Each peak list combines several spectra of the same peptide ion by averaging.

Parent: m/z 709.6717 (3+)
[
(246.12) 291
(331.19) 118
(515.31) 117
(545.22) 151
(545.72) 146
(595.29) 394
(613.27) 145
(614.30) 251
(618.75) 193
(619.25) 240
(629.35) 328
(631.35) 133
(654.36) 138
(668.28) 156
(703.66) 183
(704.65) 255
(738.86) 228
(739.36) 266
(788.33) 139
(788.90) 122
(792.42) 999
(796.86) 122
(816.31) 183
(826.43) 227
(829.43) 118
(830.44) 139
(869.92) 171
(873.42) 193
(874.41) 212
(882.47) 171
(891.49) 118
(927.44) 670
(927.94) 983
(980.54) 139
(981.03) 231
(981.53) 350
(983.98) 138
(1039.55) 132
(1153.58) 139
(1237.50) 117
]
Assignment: C(cam)LDYVHWDFVYNALSPK (secure, 99%)
Formula: C100H139N23O27S; Share of listed intensity explained: 60%; Cleavages seen: 12 of 16; Order taken from the database: Y4-V5, A13-L14, S15-K17
Marked peaks: 331.19: y3, 515.31: y5, 629.35: y6, 792.42: y7, 891.49: y8, 1153.58: y10, 738.86: y12(2+), 869.92: y14(2+), 927.44: y15(2+), 983.98: y16(2+), 788.33: b6, 545.22: b8(2+), 618.75: b9(2+), 668.28: b10(2+), 246.12: a2, 703.66: precursor-H2O(3+), 545.72: b8(2+) M+1, 619.25: b9(2+) M+1, 739.36: y12(2+) M+1, 927.94: y15(2+) M+1

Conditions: The specimen is from Zea mays. Fragment ions were generated by CID.